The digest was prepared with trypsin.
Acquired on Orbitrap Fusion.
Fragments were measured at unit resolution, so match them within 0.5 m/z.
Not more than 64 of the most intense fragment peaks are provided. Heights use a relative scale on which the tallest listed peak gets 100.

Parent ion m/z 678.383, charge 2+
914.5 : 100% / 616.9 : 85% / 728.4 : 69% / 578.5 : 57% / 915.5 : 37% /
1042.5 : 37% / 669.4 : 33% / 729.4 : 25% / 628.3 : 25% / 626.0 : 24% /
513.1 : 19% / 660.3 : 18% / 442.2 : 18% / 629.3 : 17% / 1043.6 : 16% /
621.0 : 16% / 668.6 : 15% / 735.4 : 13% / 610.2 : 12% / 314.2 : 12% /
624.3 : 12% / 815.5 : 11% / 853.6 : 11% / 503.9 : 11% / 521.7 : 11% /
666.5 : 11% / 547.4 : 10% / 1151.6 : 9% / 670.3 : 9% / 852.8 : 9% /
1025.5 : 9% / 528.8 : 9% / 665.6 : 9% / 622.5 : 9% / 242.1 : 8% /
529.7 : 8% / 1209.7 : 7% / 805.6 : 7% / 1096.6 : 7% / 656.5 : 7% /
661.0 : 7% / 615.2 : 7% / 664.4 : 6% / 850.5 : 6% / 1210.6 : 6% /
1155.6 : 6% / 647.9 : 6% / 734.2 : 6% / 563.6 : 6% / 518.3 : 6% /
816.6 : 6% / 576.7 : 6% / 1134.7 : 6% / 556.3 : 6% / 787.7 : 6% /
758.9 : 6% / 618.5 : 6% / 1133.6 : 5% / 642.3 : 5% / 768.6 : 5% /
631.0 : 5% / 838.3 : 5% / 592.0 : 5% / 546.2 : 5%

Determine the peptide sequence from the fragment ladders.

The precursor ion (m/z 678.383, charge 2+) has a neutral mass of 1354.751 Da.

y ions in order from the C-terminus, measured from water plus a proton (19.018):
y? 518.3: +499.3 = residues not identified by this step
y? 728.4: +210.1 = a gap that may be L/I + P (this step gives no order)
y? 914.5: +186.1 = W
y? 1042.5: +128.0 = K/Q
y? 1155.6: +113.1 = L/I
From the end of the y ladder to the whole peptide (MH+): 200.2 = a gap that may be A + E, or L/I + S, or T + V (this step gives no order)

The b series goes from the N-terminus, and its starting value is a proton (1.007):
b? 314.2: +313.2 = residues not identified by this step
b? 442.2: +128.0 = K/Q
b? 628.3: +186.1 = W
b? 838.3: +210.0 = a gap that may be L/I + P (this step gives no order)
b? 1096.6: +258.3 = possibly E + E
b? 1209.7: +113.1 = L/I
From the last b ion to the whole peptide (MH+ - H2O): 128.0 = K/Q

From these steps alone: {200.2}L(K/Q)W{210.0}{258.3}L(K/Q). Mass does not tell L from I, so L stands for either.

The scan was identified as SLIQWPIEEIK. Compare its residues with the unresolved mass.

- SL: calculated 200.116, observed 200.2
- PI: calculated 210.137, observed 210.0
- EE: calculated 258.085, observed 258.3
Total: 1354.750 Da calculated, 1354.751 Da from the precursor.

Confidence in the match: near certain
What each peak is:
| m/z | ion |
|---|---|
| 914.5 | y7 |
| 728.4 | y6 |
| 578.5 | y9²⁺ |
| 915.5 | y7 iso1 |
| 1042.5 | y8 |
| 669.4 | precursor-H2O²⁺ |
| 729.4 | y6 iso1 |
| 628.3 | b5 |
| 626.0 | y10-H2O²⁺ |
| 442.2 | b4 |
| 1043.6 | y8 iso1 |
| 610.2 | b5-H2O |
| 314.2 | b3 |
| 521.7 | y8²⁺ |
| 1025.5 | y8-NH3 |
| 242.1 | y2-H2O |
| 1209.7 | b10 |
| 1096.6 | b9 |
| 1210.6 | b10 iso1 |
| 1155.6 | y9 |
| 518.3 | y4 |
| 838.3 | b7 |